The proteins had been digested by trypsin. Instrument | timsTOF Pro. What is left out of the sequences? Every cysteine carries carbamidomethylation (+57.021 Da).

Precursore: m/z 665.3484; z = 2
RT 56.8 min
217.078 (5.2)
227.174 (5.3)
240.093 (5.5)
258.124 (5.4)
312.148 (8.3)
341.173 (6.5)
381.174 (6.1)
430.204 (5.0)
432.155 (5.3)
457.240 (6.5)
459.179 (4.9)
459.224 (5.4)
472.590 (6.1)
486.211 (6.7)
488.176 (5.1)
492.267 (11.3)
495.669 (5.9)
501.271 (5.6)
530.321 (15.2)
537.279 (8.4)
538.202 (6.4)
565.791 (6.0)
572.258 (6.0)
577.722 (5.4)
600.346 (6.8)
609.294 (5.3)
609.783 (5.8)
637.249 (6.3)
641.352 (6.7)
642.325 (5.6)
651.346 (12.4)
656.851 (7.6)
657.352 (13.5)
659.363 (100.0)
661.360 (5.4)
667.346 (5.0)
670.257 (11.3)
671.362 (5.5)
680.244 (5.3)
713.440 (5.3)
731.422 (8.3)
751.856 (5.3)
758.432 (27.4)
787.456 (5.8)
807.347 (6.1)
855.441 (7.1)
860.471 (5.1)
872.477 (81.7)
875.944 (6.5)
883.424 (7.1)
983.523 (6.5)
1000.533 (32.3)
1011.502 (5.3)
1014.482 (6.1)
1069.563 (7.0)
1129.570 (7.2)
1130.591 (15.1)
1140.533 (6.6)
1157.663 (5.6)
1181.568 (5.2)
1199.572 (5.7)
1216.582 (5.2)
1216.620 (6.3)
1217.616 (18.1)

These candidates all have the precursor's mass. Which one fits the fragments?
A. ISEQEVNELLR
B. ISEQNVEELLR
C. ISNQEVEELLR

Option: B; peptide: ISEQNVEELLR. In terms of matched b and y ions, the counts are 5 for A, 8 for B and 6 for C.

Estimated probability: 0.99
Interpreted peaks: 217.078 [internal-SE], 227.174 [internal-LL], 312.148 [b3-H2O], 459.179 [internal-SEQN], 492.267 [y8-NH3^2+], 530.321 [y4], 572.258 [b5], 641.352 [y5-H2O], 659.363 [y5], 758.432 [y6], 855.441 [y7-NH3], 872.477 [y7], 983.523 [y8-NH3], 1000.533 [y8], 1129.570 [y9], 1199.572 [y10-NH3], 1216.620 [y10]